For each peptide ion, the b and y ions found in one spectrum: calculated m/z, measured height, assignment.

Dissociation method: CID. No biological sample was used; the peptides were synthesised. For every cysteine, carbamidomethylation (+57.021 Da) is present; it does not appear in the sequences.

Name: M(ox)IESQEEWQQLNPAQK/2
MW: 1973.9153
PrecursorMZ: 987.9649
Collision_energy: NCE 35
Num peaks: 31
346.208 30 y3+
390.169 56 b3+
443.261 839 y4+
477.201 26 b4+
557.304 532 y5+
605.260 44 b5+
621.317 1 y10++
670.388 244 y6+
685.839 3 y11++
734.303 83 b6+
749.868 6 y12++
793.384 13 y13++
798.447 360 y7+
857.905 70 y14++
863.345 140 b7+
926.505 316 y8+
1049.424 203 b8+
1112.585 341 y9+
1177.483 269 b9+
1241.627 263 y10+
1305.542 197 b10+
1370.670 224 y11+
1418.626 622 b11+
1498.729 79 y12+
1532.669 999 b12+
1585.760 188 y13+
1629.721 34 b13+
1700.758 72 b14+
1714.803 69 y14+
1827.887 1 y15+
1828.817 66 b15+

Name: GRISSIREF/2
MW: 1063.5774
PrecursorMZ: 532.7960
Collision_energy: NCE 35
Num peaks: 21
166.086 82 y1+
214.130 215 b2+
251.143 7 b5++
295.129 16 y2+
307.685 7 b6++
326.177 5 y5++
327.214 52 b3+
385.735 999 b7++
414.246 84 b4+
426.235 13 y7++
450.257 734 b8++
451.230 122 y3+
501.278 178 b5+
504.285 93 y8++
564.314 130 y4+
614.362 450 b6+
651.346 287 y5+
738.378 830 y6+
770.463 10 b7+
851.462 784 y7+
899.506 4 b8+

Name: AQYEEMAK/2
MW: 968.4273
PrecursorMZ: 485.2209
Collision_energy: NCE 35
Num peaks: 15
147.113 7 y1+
200.103 285 b2+
218.150 12 y2+
349.190 18 y3+
363.166 52 b3+
385.673 6 y6++
449.702 47 y7++
478.233 35 y4+
492.209 2 b4+
607.276 130 y5+
621.251 10 b5+
752.292 16 b6+
770.339 999 y6+
823.329 28 b7+
898.398 2 y7+

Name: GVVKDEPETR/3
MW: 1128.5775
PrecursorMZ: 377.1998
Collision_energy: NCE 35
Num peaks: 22
138.587 1 y2++
157.097 999 b2+
175.119 21 y1+
203.108 1 y3++
250.147 15 b5++
256.166 107 b3+
276.167 377 y2+
314.669 234 b6++
316.156 5 y5++
363.195 156 b7++
384.261 7 b4+
405.209 293 y3+
427.716 231 b8++
478.240 25 b9++
499.287 29 b5+
502.262 327 y4+
536.785 4 y9++
628.330 597 b6+
631.305 10 y5+
725.383 5 b7+
746.332 45 y6+
854.425 1 b8+

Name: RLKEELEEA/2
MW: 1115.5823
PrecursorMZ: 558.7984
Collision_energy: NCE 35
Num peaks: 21
219.098 64 y2+
264.169 15 b4++
270.192 118 b2+
328.690 42 b5++
348.140 36 y3+
385.232 102 b6++
398.287 181 b3+
424.206 3 y7++
449.753 308 b7++
461.224 31 y4+
480.748 16 y8++
514.275 999 b8++
527.330 232 b4+
590.267 22 y5+
656.373 243 b5+
719.309 12 y6+
769.457 451 b6+
847.404 21 y7+
898.499 643 b7+
960.488 11 y8+
1027.542 4 b8+